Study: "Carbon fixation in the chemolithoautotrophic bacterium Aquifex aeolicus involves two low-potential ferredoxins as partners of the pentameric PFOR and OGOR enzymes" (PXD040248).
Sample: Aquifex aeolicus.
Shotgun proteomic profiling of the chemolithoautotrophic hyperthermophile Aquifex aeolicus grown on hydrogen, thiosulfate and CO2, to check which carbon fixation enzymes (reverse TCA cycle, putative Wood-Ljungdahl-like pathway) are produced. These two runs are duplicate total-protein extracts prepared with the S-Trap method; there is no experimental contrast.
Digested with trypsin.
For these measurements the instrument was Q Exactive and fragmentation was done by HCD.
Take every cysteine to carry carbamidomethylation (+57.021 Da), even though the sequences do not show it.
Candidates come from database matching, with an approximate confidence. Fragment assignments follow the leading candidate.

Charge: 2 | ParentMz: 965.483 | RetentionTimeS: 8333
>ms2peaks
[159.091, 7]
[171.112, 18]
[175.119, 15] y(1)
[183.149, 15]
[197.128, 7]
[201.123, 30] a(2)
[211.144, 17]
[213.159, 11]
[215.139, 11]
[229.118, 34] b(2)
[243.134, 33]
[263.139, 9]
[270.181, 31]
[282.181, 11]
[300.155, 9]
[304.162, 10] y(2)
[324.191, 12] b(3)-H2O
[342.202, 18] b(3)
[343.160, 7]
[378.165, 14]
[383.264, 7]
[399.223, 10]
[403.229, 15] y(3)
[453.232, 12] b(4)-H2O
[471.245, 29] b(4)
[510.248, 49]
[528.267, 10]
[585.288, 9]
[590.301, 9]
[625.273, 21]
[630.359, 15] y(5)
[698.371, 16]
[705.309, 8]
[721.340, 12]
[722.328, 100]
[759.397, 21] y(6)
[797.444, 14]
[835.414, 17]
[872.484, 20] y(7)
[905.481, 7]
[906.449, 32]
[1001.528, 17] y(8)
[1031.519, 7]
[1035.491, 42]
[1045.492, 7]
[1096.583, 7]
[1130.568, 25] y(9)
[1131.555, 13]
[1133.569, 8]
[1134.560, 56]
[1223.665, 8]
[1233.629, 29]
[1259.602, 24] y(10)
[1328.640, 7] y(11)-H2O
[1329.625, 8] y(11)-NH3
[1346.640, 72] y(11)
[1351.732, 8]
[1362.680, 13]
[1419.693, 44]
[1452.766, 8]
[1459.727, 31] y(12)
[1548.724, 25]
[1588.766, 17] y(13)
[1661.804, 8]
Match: EVIELSEEEIENIVER, probability 0.99
Modified residues: none | Explained intensity: 35% | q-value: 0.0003 | Observed mass: 1928.951 Da